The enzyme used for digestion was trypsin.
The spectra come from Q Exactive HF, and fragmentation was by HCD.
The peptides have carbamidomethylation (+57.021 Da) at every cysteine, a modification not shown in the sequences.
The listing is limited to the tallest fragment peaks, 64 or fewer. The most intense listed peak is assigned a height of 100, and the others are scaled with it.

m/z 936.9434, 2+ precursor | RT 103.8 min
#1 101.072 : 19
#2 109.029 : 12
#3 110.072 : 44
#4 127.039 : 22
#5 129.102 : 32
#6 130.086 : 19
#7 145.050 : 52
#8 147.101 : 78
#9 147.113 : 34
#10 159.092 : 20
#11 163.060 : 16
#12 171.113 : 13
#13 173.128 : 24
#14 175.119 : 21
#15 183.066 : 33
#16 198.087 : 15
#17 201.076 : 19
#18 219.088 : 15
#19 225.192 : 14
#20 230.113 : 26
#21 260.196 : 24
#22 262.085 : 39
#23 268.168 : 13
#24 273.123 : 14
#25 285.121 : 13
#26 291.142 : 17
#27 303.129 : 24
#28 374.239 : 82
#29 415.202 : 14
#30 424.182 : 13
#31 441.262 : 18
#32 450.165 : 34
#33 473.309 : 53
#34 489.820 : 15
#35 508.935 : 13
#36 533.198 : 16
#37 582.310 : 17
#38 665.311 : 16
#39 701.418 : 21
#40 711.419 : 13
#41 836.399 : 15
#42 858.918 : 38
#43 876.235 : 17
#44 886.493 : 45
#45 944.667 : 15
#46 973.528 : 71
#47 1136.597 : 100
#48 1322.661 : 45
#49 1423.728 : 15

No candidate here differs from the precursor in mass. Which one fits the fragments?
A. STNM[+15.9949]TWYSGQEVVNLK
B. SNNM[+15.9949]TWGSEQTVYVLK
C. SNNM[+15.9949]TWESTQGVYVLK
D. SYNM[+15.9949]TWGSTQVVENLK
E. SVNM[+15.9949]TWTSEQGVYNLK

The peptide is STNM[+15.9949]TWYSGQEVVNLK (A). A count of matched b and y ions gives 12 for A, 3 for B, 3 for C, 4 for D and 3 for E.

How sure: very strong
Peaks accounted for: y10 at 1136.597, y3 at 374.239, y9 at 973.528, y4 at 473.309, y8 at 886.493, y11 at 1322.661, int(NM[+15.9949]) at 262.085, b4 at 450.165, y1 at 147.113, y1-18 at 129.102, y2 at 260.196, b3 at 303.129, y6 at 701.418, Imm-W at 159.092, Imm-Q at 101.072, y1-17 at 130.086, b5-18 at 533.198, y12 at 1423.728, b3-18 at 285.121